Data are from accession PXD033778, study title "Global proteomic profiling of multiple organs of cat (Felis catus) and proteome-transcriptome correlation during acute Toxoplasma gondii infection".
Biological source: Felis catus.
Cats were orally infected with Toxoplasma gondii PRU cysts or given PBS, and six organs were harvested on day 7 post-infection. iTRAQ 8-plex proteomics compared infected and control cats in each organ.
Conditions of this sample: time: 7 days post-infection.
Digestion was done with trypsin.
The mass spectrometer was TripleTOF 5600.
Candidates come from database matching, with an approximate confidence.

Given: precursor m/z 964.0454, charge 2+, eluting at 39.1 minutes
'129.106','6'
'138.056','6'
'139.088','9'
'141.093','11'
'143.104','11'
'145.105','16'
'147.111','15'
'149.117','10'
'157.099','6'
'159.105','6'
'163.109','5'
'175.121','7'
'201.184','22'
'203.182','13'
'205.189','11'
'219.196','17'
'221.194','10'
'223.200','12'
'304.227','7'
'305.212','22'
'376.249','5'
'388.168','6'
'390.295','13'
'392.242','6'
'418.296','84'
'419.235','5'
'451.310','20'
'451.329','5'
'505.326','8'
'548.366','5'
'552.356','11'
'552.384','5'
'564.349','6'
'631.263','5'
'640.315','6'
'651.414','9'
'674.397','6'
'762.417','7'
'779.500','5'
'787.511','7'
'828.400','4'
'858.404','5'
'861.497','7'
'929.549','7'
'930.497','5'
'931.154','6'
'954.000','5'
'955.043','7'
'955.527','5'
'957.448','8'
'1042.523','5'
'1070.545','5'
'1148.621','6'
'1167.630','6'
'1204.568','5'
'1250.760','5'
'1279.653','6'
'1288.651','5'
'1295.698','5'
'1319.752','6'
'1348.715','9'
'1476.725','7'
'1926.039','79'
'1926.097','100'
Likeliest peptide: [+304.2054]-SLQEVMENIQK[+304.2054] (90%)
Modified residues: an iTRAQ 8-plex tag on the N-terminus and an iTRAQ 8-plex tag on K11
Molecular formula: C69[13C]14H143N21[15N]2O26S
Calculated mass: 1926.0706 Da
Precursor mass error: +2.9 ppm
Explained intensity: 13%
Bonds covered: 6 of 10
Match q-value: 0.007
Taxon: Felis catus
Observed mass: 1926.076 Da
Residues whose order the peaks leave open: Q3-E4, M6-I9
Peak annotations: intact tag 305.212 | y1 451.310 | b9 1348.715 | b2 505.326 | b4 762.417 | b5 861.497 | precursor-H2O++ 955.043 | b1 392.242 | y7-NH3 1148.621 | precursor-NH3++ 955.527